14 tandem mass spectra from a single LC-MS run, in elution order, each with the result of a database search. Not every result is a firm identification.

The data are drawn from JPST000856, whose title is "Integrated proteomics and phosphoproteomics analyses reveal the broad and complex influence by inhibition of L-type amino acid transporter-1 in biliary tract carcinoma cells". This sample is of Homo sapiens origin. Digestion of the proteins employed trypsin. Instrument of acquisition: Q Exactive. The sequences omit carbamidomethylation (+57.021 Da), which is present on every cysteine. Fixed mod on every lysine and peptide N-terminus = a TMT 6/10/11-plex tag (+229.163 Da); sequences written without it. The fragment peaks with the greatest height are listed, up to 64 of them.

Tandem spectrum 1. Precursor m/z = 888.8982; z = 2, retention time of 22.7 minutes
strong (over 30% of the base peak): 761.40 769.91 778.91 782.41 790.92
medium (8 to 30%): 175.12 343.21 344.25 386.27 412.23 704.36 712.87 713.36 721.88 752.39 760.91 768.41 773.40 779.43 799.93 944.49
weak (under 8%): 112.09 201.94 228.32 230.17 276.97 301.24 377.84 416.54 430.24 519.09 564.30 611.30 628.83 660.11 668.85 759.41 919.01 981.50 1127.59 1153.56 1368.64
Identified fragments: 175.12 is y1, 343.21 is y3, 386.27 is b1, 944.49 is b7, 412.23 is y4-H3PO4, 112.09 is imm. R-NH3, 230.17 is whole tag
Call: RGGSGYHS[Phospho]RS[Phospho]PAR, 0.70; alternatively RGGS[Phospho]GYHSRS[Phospho]PAR, 0.05; alternatively anything else, 0.25

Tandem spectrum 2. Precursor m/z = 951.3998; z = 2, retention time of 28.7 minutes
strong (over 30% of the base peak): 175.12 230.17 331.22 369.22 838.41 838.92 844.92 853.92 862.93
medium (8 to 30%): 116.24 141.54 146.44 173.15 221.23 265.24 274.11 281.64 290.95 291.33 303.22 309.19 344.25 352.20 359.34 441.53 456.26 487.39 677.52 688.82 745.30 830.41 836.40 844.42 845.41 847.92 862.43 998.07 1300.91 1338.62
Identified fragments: 175.12 is y1, 369.22 is y3, 331.22 is b1, 352.20 is y3-NH3, 303.22 is a1, 230.17 is whole tag
Call: TPS[Phospho]RHSCSGSS[Phospho]PPR, 0.10; alternatively TPSRHSCS[Phospho]GSS[Phospho]PPR, 0.05; alternatively TPSRHS[Phospho]CSGSS[Phospho]PPR, 0.05; alternatively TPS[Phospho]RHSCSGS[Phospho]SPPR, 0.05; alternatively anything else, 0.75

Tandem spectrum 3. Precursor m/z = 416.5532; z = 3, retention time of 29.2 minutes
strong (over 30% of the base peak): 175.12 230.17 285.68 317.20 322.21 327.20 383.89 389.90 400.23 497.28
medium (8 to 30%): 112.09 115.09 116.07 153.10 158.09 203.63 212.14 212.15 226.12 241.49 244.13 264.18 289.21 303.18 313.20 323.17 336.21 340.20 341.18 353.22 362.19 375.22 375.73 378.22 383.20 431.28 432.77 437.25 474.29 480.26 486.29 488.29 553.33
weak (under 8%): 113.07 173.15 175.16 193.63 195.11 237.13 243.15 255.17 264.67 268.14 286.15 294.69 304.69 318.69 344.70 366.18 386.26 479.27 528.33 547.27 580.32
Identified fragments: 175.12 is y1, 303.18 is y2, 400.23 is y3, 497.28 is y4, 317.20 is b1, 285.68 is b3++, 158.09 is y1-NH3, 286.15 is y2-NH3, 383.20 is y3-NH3, 479.27 is y4-H2O, 480.26 is y4-NH3, 580.32 is y5-H3PO4, 553.33 is b3-NH3, 327.20 is b4-H3PO4++, 375.73 is b5-H3PO4++, 488.29 is b7-H3PO4++, 289.21 is a1, 386.26 is a2, 383.89 is p-H3PO4+++, 195.11 is internal PP, 226.12 is internal PQ, 323.17 is internal PPQ, 112.09 is imm. R-NH3, 230.17 is whole tag
Call: SPRT[Phospho]PPQR, 0.99

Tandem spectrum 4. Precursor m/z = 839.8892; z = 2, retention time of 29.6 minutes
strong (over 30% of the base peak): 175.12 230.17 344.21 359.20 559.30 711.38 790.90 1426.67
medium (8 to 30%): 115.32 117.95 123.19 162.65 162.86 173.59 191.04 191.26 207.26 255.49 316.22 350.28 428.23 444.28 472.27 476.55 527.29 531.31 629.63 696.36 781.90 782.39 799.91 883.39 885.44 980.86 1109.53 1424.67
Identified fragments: 175.12 is y1, 359.20 is y3, 344.21 is b1, 472.27 is b2, 559.30 is b3, 696.36 is b4, 428.23 is y4-H3PO4, 527.29 is y5-H3PO4, 711.38 is y7-H3PO4, 885.44 is y9-H3PO4, 1109.53 is y11-H3PO4, 316.22 is a1, 444.28 is a2, 531.31 is a3, 790.90 is p-H3PO4++, 230.17 is whole tag
Call: NQSHSSPSVS[Phospho]PSR, 0.95

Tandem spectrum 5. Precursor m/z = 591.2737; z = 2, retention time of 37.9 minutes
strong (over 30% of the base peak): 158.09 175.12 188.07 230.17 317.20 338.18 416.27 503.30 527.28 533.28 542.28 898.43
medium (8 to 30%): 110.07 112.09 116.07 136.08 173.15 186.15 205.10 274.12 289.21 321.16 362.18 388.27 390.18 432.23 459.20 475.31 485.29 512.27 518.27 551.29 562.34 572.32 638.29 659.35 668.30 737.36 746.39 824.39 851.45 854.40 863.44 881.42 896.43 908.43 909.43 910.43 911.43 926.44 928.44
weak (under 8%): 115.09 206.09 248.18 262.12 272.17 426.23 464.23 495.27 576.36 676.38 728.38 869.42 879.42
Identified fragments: 175.12 is y1, 338.18 is y2, 317.20 is b1, 416.27 is b2, 503.30 is b3, 158.09 is y1-NH3, 321.16 is y2-NH3, 668.30 is y6-H3PO4, 485.29 is b3-H2O, 572.32 is b4-H2O, 659.35 is b5-H2O, 746.39 is b6-H3PO4, 289.21 is a1, 388.27 is a2, 475.31 is a3, 542.28 is p-H3PO4++, 112.09 is imm. R-NH3, 136.08 is imm. Y, 230.17 is whole tag
Call: SVSSSS[Phospho]YR, 0.40; alternatively SVSS[Phospho]SSYR, 0.25; alternatively SVSSS[Phospho]SYR, 0.25; alternatively SVS[Phospho]SSSYR, 0.10

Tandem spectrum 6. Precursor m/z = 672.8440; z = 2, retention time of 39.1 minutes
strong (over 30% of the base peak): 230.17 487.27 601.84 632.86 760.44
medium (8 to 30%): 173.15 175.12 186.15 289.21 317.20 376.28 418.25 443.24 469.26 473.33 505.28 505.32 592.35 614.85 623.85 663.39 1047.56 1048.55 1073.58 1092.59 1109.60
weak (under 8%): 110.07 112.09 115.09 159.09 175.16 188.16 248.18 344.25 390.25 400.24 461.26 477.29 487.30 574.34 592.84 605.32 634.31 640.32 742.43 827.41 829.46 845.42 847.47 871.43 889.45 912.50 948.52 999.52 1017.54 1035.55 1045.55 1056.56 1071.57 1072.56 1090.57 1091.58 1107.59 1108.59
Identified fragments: 376.28 is y1, 505.32 is y2, 592.35 is y3, 663.39 is y4, 760.44 is y5, 317.20 is b1, 418.25 is b2, 487.30 is y2-H2O, 574.34 is y3-H2O, 742.43 is y5-H2O, 829.46 is y6-H3PO4, 400.24 is b2-H2O, 487.27 is b3-H3PO4, 871.43 is b7-H3PO4, 289.21 is a1, 390.25 is a2, 623.85 is p-H3PO4++, 230.17 is whole tag
Call: STS[Phospho]PASEK, 0.98

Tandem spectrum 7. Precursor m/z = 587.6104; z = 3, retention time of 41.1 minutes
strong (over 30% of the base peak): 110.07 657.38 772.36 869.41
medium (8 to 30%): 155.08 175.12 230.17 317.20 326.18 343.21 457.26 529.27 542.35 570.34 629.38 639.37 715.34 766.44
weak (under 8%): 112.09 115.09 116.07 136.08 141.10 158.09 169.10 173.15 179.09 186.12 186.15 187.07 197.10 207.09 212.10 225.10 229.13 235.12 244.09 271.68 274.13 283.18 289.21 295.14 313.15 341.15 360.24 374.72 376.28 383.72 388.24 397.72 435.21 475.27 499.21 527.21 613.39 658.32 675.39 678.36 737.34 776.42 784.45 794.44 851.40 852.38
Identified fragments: 175.12 is y1, 343.21 is y3, 529.27 is y5, 658.32 is y6, 715.34 is y7, 772.36 is y8, 869.41 is y9, 435.21 is y9++, 317.20 is b1, 388.24 is b2, 475.27 is b3, 158.09 is y1-NH3, 229.13 is y2-NH3, 326.18 is y3-NH3, 851.40 is y9-H2O, 852.38 is y9-NH3, 457.26 is b3-H2O, 570.34 is b4-H2O, 657.38 is b5-H3PO4, 737.34 is b5-H2O, 794.44 is b6-H3PO4, 397.72 is b6-H3PO4++, 289.21 is a1, 360.24 is a2, 141.10 is internal PA-CO, 155.08 is internal PG, 169.10 is internal PA, 187.07 is internal GE, 212.10 is internal PGG, 235.12 is internal HP, 244.09 is internal GGE, 341.15 is internal PGGE, 527.21 is internal PGGEGE, 110.07 is imm. H, 112.09 is imm. R-NH3, 230.17 is whole tag
Call: SASLS[Phospho]HPGGEGEPAR, 0.65; alternatively SAS[Phospho]LSHPGGEGEPAR, 0.30

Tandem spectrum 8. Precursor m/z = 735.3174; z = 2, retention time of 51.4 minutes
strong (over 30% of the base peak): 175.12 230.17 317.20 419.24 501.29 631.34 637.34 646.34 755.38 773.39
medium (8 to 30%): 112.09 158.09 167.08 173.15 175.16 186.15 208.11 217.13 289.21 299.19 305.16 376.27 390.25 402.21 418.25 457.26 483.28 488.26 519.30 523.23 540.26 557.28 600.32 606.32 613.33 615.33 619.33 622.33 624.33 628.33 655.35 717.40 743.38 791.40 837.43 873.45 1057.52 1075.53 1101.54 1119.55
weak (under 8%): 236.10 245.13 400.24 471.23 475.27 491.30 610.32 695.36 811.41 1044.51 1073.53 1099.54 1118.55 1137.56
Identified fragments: 175.12 is y1, 419.24 is y3, 317.20 is b1, 418.25 is b2, 519.30 is b3, 717.40 is b5, 158.09 is y1-NH3, 305.16 is y2-NH3, 402.21 is y3-NH3, 488.26 is y4-H3PO4, 400.24 is b2-H2O, 501.29 is b3-H2O, 289.21 is a1, 390.25 is a2, 491.30 is a3, 112.09 is imm. R-NH3, 230.17 is whole tag
Call: STTPTS[Phospho]S[Phospho]PFR, 0.60; alternatively STT[Phospho]PTSS[Phospho]PFR, 0.35

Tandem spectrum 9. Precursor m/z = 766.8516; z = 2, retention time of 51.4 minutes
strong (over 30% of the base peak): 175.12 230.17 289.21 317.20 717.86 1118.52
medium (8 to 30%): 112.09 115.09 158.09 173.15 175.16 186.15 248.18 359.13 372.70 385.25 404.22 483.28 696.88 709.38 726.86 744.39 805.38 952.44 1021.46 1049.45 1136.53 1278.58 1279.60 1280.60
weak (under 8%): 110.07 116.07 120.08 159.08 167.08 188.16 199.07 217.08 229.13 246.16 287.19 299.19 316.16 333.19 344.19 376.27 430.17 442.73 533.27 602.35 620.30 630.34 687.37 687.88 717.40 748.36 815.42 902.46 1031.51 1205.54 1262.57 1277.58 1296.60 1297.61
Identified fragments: 175.12 is y1, 246.16 is y2, 333.19 is y3, 404.22 is y4, 533.27 is y5, 620.30 is y6, 748.36 is y8, 805.38 is y9, 952.44 is y10, 317.20 is b1, 158.09 is y1-NH3, 229.13 is y2-NH3, 316.16 is y3-NH3, 1021.46 is y11-H3PO4, 1118.52 is y12-H3PO4, 483.28 is b3-H3PO4, 630.34 is b4-H3PO4, 687.37 is b5-H3PO4, 744.39 is b6-H3PO4, 815.42 is b7-H3PO4, 902.46 is b8-H3PO4, 1031.51 is b9-H3PO4, 289.21 is a1, 717.86 is p-H3PO4++, 159.08 is internal AS, 199.07 is internal SE-H2O, 217.08 is internal SE, 112.09 is imm. R-NH3, 120.08 is imm. F, 230.17 is whole tag
Call: SPS[Phospho]FGGASEASAR, 0.90; alternatively S[Phospho]PSFGGASEASAR, 0.10

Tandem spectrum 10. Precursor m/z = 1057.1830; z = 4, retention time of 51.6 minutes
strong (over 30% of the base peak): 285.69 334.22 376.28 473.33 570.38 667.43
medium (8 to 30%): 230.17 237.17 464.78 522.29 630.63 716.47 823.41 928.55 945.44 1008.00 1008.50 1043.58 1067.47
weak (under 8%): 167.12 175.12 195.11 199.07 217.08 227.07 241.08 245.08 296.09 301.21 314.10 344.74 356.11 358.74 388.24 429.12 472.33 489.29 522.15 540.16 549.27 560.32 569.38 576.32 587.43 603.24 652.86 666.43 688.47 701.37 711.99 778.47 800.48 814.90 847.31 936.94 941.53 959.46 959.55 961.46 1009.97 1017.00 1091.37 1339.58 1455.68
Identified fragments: 376.28 is y1, 473.33 is y2, 237.17 is y2++, 570.38 is y3, 285.69 is y3++, 667.43 is y4, 334.22 is y4++, 587.43 is b1, 716.47 is b2, 358.74 is b2++, 928.55 is b4, 464.78 is b4++, 1043.58 is b5, 522.29 is b5++, 701.37 is b8++, 823.41 is b10++, 549.27 is b10+++, 945.44 is b12++, 630.63 is b12+++, 1009.97 is b13++, 1067.47 is b14++, 711.99 is b14+++, 778.47 is y5-H2O, 814.90 is b10-NH3++, 688.47 is a2, 167.12 is internal PP-CO, 195.11 is internal PP, 199.07 is internal SE-H2O, 217.08 is internal SE, 227.07 is internal DE-H2O, 245.08 is internal DE, 230.17 is whole tag
Call: KEPDDSRDEDEDEDES[Phospho]S[Phospho]EEDSEDEEPPPK, 0.35; alternatively KEPDDSRDEDEDEDES[Phospho]SEEDS[Phospho]EDEEPPPK, 0.25; alternatively KEPDDSRDEDEDEDESS[Phospho]EEDS[Phospho]EDEEPPPK, 0.25

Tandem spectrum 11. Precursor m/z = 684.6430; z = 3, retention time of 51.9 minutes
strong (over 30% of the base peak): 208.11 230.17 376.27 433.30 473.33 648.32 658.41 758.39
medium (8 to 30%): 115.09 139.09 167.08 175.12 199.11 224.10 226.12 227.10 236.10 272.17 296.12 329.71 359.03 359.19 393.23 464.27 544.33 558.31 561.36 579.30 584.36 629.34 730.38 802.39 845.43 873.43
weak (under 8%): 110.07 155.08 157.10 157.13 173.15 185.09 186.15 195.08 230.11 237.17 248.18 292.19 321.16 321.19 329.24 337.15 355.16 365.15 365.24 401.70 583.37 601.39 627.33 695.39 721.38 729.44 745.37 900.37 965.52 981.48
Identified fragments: 376.27 is y1, 473.33 is y2, 237.17 is y2++, 601.39 is y3, 393.23 is b1, 464.27 is b2, 579.30 is b3, 900.37 is b6, 583.37 is y3-H2O, 584.36 is y3-NH3, 648.32 is b4-H3PO4, 745.37 is b5-H3PO4, 802.39 is b6-H3PO4, 873.43 is b7-H3PO4, 365.24 is a1, 226.12 is internal PGA, 337.15 is internal PEQ-H2O, 355.16 is internal PEQ, 230.17 is whole tag
Call: YADS[Phospho]PGASS[Phospho]PEQPK, 0.85; alternatively YADS[Phospho]PGAS[Phospho]SPEQPK, 0.10

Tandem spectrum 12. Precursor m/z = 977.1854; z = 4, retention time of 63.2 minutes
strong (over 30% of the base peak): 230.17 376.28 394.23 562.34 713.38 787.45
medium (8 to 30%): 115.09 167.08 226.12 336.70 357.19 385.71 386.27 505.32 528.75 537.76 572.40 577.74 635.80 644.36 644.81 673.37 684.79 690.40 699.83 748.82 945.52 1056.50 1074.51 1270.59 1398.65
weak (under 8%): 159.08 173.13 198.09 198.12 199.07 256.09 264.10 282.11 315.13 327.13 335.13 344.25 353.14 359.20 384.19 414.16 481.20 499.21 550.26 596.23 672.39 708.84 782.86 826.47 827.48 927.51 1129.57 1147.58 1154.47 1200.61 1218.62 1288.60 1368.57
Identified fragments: 376.28 is y1, 505.32 is y2, 562.34 is y3, 690.40 is y4, 787.45 is y5, 394.23 is y5++, 945.52 is y7, 1147.58 is y9, 1218.62 is y10, 386.27 is b1, 644.36 is b3, 1154.47 is b7, 577.74 is b7++, 1368.57 is b9, 684.79 is b9++, 748.82 is b10++, 672.39 is y4-H2O, 673.37 is y4-NH3, 336.70 is y4-H2O++, 385.71 is y5-NH3++, 927.51 is y7-H2O, 1129.57 is y9-H2O, 1200.61 is y10-H2O, 713.38 is b4-H3PO4, 357.19 is b4-H3PO4++, 1056.50 is b7-H3PO4, 528.75 is b7-H3PO4++, 1270.59 is b9-H3PO4, 635.80 is b9-H3PO4++, 1398.65 is b10-H3PO4, 699.83 is b10-H3PO4++, 159.08 is internal SA, 198.12 is internal QP-CO, 226.12 is internal QP, 315.13 is internal AQD, 384.19 is internal PSAQ, 499.21 is internal PSAQD, 230.17 is whole tag
Call: REES[Phospho]PMDVDQPS[Phospho]PSAQDTQSIASDGTPQGEK, 0.55; alternatively REES[Phospho]PMDVDQPSPS[Phospho]AQDTQSIASDGTPQGEK, 0.15; alternatively REES[Phospho]PMDVDQPSPSAQDTQS[Phospho]IASDGTPQGEK, 0.10; alternatively REES[Phospho]PMDVDQPSPSAQDT[Phospho]QSIASDGTPQGEK, 0.05

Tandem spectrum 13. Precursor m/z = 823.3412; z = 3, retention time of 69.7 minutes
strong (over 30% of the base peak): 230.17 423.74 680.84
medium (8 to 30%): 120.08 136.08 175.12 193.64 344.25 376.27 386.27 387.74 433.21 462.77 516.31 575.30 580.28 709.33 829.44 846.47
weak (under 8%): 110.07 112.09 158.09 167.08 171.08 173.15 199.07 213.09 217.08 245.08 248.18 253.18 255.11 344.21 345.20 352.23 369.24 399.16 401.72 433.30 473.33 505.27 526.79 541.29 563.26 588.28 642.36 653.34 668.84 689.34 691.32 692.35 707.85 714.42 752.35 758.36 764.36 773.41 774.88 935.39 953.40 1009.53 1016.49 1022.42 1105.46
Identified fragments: 175.12 is y1, 433.21 is y4, 580.28 is y5, 709.33 is y6, 953.40 is y8, 386.27 is b1, 193.64 is b1++, 846.47 is b5, 423.74 is b5++, 1009.53 is b6, 505.27 is b6++, 158.09 is y1-NH3, 563.26 is y5-NH3, 691.32 is y6-H2O, 935.39 is y8-H2O, 1022.42 is y9-H3PO4, 516.31 is b2-NH3, 714.42 is b4-NH3, 829.44 is b5-NH3, 575.30 is b8-H3PO4++, 199.07 is internal TD-H2O, 217.08 is internal TD, 245.08 is internal ED, 112.09 is imm. R-NH3, 120.08 is imm. F, 136.08 is imm. Y, 230.17 is whole tag
Call: RFPTDYAS[Phospho]TS[Phospho]EDEFGSNR, 0.80; alternatively RFPTDYAS[Phospho]T[Phospho]SEDEFGSNR, 0.10; alternatively RFPTDYAST[Phospho]S[Phospho]EDEFGSNR, 0.05

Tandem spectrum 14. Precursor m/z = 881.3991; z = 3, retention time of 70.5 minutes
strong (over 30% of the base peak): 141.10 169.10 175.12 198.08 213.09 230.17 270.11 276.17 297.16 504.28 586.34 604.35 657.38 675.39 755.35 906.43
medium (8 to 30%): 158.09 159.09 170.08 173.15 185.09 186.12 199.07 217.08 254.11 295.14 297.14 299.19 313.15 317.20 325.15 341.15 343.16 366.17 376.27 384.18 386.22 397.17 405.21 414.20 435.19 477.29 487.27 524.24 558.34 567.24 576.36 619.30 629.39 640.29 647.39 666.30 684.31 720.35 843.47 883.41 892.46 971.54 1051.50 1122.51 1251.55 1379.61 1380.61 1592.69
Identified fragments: 175.12 is y1, 276.17 is y2, 405.21 is y3, 504.28 is y4, 619.30 is y5, 720.35 is y6, 906.43 is y7, 1122.51 is y9, 1251.55 is y10, 1379.61 is y12, 317.20 is b1, 684.31 is b4, 755.35 is b5, 1051.50 is b8, 158.09 is y1-NH3, 386.22 is b2-H3PO4, 487.27 is b3-H3PO4, 567.24 is b3-H2O, 586.34 is b4-H3PO4, 666.30 is b4-H2O, 657.38 is b5-H3PO4, 270.11 is internal PDG, 341.15 is internal QPD, 159.09 is imm. W, 230.17 is whole tag, 1380.61 is y12 isotope
Call: SS[Phospho]TVAPAQPDGAESEWTDVETR, 0.65; alternatively S[Phospho]STVAPAQPDGAESEWTDVETR, 0.35